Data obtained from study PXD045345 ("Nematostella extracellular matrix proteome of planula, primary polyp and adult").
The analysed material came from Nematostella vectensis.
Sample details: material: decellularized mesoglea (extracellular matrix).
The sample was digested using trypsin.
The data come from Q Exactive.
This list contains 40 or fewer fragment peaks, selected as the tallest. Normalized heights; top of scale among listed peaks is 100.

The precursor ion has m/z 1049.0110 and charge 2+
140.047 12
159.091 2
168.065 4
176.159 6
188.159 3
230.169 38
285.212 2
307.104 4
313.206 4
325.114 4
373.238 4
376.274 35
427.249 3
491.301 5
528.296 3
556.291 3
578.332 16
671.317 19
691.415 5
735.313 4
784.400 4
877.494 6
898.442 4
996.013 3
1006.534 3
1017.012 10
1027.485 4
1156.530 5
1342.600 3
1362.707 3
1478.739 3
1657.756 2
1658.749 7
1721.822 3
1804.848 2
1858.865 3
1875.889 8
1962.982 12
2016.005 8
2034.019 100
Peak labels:
376.274,y1
491.301,y2
578.332,y3
691.415,y4
877.494,y5
1006.534,y6
1362.707,y9
735.313,b4
427.249,b2-64
556.291,b3-64
671.317,b4-64
784.400,b5-64
898.442,b6-64
1027.485,b7-64
1156.530,b8-64
1342.600,b9-64
1657.756,b12-64
1017.012,precursor-64^2
159.091,imm. W
230.169,whole tag
Candidates:
* (+229.16)-M(+15.99)NEDINEEWISDK(+229.16) 99%
Chemical formula: C84[13C]8H143N19[15N]2O32S
Mass error: -3.0 ppm
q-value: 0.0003
Organism: Nematostella vectensis
Neutral mass: 2096.007 Da
Order taken from the database: M1-D4, I5-E7